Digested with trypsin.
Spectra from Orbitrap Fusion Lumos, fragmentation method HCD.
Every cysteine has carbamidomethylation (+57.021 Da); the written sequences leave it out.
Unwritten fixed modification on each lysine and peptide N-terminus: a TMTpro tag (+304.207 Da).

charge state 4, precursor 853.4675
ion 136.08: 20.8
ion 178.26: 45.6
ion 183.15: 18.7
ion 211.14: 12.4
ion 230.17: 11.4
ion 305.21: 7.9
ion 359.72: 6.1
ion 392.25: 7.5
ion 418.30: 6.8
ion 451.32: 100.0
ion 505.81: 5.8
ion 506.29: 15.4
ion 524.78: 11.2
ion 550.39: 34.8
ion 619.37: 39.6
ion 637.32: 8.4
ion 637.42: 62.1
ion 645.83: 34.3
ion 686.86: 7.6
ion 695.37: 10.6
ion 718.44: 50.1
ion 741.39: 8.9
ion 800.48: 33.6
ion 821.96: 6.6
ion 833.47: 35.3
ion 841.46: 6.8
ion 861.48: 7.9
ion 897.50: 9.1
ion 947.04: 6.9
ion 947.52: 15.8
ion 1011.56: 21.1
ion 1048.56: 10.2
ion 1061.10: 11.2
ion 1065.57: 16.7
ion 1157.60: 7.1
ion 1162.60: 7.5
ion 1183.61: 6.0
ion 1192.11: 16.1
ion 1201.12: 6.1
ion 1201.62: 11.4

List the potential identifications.
#1 SNLVDNTNQVEVLQRDPSSPLYSVK (99%)

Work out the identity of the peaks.
136.08 is immonium Y | 183.15 is int PL-CO | 211.14 is int PL | 305.21 is intact tag | 392.25 is b1 | 451.32 is y1 | 505.81 is y6(2+) | 506.29 is b2 | 550.39 is y2 | 619.37 is b3 | 637.42 is y3 | 718.44 is b4 | 800.48 is y4 | 833.47 is b5 | 897.50 is y13(2+) | 947.04 is y14(2+) | 947.52 is b6 | 1011.56 is y15(2+) | 1048.56 is b7 | 1061.10 is y16(2+) | 1065.57 is b16(2+) | 1157.60 is b18(2+) | 1162.60 is b8 | 1192.11 is b19-H2O(2+) | 1201.12 is b19(2+) | 1201.62 is b19(2+) 13C

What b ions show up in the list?
b1, b2, b3, b4, b5, b6, b7, b8, b16, b18 and b19.

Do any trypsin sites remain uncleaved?
1, after R15.

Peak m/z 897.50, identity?
The ion at m/z 897.50 is y13(2+), corresponding to the last 13 residues (LQRDPSSPLYSVK), charge 2+.

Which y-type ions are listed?
y1, y2, y3, y4, y6, y13, y14, y15 and y16.